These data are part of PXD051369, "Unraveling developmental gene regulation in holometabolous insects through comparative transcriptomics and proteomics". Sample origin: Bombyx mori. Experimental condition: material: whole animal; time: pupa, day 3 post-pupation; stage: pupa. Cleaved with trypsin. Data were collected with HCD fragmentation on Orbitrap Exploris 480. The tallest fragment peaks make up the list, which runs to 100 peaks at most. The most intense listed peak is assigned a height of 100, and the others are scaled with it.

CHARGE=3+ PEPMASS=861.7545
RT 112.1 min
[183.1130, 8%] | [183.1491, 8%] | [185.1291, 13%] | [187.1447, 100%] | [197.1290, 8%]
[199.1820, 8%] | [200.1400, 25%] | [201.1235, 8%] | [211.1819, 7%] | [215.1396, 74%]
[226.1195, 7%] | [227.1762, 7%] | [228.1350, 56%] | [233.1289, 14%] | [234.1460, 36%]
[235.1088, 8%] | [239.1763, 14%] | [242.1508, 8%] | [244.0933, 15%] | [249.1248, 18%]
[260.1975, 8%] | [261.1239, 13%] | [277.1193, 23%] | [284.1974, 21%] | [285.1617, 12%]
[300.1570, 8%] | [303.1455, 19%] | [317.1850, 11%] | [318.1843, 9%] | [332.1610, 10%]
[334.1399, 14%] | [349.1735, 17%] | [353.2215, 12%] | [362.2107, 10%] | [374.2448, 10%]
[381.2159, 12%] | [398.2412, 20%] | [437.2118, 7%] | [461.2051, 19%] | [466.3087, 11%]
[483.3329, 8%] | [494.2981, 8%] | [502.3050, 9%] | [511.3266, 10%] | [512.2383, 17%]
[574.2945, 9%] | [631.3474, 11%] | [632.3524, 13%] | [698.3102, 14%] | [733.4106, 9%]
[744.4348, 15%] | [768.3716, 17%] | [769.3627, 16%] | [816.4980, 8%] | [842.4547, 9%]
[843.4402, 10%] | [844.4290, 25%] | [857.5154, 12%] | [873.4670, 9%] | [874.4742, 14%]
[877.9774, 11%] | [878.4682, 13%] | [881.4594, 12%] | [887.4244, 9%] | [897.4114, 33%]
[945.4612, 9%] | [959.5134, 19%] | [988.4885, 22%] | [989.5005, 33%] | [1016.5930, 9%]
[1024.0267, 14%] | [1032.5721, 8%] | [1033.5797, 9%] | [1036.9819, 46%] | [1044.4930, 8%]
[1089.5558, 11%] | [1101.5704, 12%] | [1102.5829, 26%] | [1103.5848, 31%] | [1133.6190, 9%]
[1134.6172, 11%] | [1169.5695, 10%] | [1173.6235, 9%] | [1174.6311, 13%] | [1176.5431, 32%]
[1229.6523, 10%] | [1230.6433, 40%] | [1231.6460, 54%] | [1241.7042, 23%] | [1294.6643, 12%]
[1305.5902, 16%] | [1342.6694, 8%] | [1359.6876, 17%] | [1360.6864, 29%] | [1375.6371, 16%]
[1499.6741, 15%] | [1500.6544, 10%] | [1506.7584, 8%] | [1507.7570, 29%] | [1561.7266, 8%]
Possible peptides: {"GLLNIPYAELH(cam)EPFYAWYDSK": "85%"}
Molecular formula: C124H171N27O34; Monoisotopic mass: 2582.2482 Da; Precursor error: -2.5 ppm; Stretches of unproven order: G1-L3, P6-L10, P13-Y15, S20-K21
Peak labels:
1036.98,y16(2+)
234.15,y2
1176.54,y9
284.20,b3
398.24,b4
512.24,y4
349.17,y3
1305.59,y10
769.36,y6
1499.67,y11
698.31,y5
381.22,b4-17
511.33,b5
494.30,b5-17
483.33,a5